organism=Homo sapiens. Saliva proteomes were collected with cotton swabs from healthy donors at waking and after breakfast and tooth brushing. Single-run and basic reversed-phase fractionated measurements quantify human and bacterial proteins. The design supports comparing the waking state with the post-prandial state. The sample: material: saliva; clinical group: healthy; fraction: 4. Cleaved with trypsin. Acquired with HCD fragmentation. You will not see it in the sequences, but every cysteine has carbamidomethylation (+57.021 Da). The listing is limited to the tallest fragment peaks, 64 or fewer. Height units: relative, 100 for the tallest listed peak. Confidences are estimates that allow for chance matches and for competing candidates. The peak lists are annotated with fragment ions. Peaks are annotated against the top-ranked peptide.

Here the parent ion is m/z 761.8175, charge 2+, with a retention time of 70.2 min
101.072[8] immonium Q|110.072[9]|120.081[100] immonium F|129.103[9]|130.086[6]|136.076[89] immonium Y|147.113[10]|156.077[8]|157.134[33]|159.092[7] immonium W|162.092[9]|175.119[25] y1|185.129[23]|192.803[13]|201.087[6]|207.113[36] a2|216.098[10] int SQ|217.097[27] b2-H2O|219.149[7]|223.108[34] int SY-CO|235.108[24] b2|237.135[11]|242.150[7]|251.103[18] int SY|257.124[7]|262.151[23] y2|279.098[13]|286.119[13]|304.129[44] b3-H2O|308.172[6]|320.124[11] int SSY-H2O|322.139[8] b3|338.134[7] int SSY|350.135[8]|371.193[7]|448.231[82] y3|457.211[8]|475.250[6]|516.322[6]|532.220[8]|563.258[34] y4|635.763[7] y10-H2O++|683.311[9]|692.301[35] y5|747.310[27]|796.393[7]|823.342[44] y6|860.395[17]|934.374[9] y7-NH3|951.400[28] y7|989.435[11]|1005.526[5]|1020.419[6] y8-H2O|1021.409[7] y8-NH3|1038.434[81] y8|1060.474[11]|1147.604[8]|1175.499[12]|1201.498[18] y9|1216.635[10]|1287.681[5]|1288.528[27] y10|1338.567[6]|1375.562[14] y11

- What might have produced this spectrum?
  1. FSSYSQMEN(deam)WSR	99%

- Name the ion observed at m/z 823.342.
  m/z 823.342, ion y6, the last 6 residues (MENWSR), charge 1+.

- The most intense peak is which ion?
  Peak m/z 120.081 -> immonium F: the immonium ion of phenylalanine.

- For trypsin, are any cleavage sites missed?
  None.

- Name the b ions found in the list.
  b2 and b3.